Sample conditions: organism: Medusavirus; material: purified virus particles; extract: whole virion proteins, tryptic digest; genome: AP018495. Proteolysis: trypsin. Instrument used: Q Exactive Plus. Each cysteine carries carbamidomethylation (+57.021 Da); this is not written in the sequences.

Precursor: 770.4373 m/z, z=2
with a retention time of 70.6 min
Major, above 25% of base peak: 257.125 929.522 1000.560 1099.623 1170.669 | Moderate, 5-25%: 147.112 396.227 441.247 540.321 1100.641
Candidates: {"AGQLAVAPLALSCLR": "90%"}
Elemental formula: C67H118N20O19S | Error: -0.2 ppm | Cleavages seen: 5 of 14 | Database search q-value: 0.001 | Observed mass: 1538.860 Da
Fragment annotation:
y_8 929.522
y_9 1000.560
y_10 1099.623
y_11 1170.669
b_3 257.125
b_5 441.247
b_6 540.321